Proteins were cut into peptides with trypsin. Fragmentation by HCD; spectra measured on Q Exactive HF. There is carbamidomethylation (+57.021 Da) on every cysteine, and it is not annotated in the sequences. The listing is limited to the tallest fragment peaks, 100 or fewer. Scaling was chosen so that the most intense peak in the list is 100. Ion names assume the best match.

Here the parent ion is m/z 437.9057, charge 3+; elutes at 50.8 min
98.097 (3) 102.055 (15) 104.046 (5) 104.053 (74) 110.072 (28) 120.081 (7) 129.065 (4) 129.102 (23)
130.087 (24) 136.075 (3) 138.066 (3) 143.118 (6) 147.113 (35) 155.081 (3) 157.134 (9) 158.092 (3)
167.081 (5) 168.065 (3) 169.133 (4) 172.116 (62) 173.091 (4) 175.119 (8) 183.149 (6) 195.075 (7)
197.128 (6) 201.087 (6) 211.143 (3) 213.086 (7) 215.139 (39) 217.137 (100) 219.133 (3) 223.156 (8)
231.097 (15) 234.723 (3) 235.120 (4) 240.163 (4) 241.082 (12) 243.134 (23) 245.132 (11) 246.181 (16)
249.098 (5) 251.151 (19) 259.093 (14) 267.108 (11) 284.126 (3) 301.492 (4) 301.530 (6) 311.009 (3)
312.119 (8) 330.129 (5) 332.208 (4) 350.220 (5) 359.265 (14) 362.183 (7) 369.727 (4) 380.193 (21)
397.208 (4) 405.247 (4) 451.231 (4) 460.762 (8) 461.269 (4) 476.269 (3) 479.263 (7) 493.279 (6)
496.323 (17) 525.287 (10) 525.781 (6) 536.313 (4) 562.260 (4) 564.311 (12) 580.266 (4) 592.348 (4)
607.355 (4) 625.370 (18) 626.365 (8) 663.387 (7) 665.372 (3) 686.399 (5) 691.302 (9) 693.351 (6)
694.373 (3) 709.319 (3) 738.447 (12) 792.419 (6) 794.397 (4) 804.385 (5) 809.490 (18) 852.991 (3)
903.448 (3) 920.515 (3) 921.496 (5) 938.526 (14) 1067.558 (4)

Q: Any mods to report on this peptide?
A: Negative.

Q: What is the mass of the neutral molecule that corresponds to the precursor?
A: 1310.695 Da, from (m/z − 1.00728) × 3.

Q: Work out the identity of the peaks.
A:
147.113,y1 +K
246.181,y2 +V
359.265,y3 +L
496.323,y4 +H
625.370,y5 +E
738.447,y6 +L
369.727,y6^2
809.490,y7 +A
405.247,y7^2
938.526,y8 +E
1067.558,y9 +E
245.132,b2 +ML
129.102,y1-H2O
130.087,y1-NH3
607.355,y5-H2O
920.515,y8-H2O
921.496,y8-NH3
460.762,y8-H2O^2
525.287,y9-H2O^2
525.781,y9-NH3^2
217.137,a2
173.091,int(EA-CO)
201.087,int(EA)
215.139,int(LE-CO)
223.156,int(HL-CO)
231.097,int(EE-CO)
241.082,int(EE-H2O)
243.134,int(LE)
249.098,int(EH-H2O)
251.151,int(HL)
259.093,int(EE)
267.108,int(EH)
312.119,int(EEA-H2O)
330.129,int(EEA)
350.220,int(HLV)
362.183,int(LEH-H2O)
380.193,int(LEH)
451.231,int(ALEH)
479.263,int(EHLV)
493.279,int(LEHL)
102.055,E immonium
104.053,M immonium
110.072,H immonium

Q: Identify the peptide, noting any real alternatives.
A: MLEEALEHLVK
Match confidence: 0.99

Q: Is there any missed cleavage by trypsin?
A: Zero missed sites.

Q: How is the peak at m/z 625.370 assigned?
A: The ion y5 accounts for m/z 625.370: the last 5 residues (EHLVK), charge 1+.

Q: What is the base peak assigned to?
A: You are looking at a2 at m/z 217.137, which corresponds to the first 2 residues (ML), charge 1+, minus CO.